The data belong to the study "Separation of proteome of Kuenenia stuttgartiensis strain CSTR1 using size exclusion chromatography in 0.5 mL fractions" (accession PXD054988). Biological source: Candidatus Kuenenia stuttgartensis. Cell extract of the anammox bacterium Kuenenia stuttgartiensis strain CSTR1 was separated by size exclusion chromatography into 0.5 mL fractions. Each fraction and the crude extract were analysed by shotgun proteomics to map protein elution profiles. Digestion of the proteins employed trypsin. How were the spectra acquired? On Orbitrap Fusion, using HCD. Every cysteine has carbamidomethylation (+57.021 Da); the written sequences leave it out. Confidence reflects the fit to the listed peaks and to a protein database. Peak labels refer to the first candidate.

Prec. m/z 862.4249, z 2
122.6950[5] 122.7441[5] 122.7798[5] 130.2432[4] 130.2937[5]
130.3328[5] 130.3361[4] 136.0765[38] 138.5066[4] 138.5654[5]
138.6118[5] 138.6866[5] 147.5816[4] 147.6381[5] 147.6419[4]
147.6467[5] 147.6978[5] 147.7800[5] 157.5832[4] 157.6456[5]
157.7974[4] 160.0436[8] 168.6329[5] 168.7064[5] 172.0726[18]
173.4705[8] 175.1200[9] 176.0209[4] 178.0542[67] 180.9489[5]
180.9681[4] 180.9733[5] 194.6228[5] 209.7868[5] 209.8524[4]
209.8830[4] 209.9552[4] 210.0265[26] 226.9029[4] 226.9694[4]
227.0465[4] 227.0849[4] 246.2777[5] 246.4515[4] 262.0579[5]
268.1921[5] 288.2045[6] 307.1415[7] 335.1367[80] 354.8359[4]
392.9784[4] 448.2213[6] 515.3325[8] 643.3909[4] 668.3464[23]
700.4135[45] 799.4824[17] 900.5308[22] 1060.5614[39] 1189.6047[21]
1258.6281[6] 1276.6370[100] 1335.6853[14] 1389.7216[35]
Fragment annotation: 175.1200 = y1 +R; 288.2045 = y2 +I; 515.3325 = y4 +NI; 643.3909 = y5 +Q; 700.4135 = y6 +G; 799.4824 = y7 +V; 900.5308 = y8 +T; 1060.5614 = y9 +C; 1189.6047 = y10 +E; 1276.6370 = y11 +S; 1389.7216 = y12 +I; 172.0726 = b2 +NG; 335.1367 = b3 +Y; 448.2213 = b4 +I; 1258.6281 = y11-H2O; 307.1415 = a3; 136.0765 = immonium Y
Top candidate: NGYISECTVGQNIIR (99%)
PTMs: only the fixed ones
Elemental formula: C72H118N22O25S
Calculated mass: 1722.8359 Da
Mass error: -0.4 ppm
Cleavages seen: 12 of 14
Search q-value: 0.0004
Precursor neutral mass: 1722.835 Da
Stretches of unproven order: N1-G2, N12-I13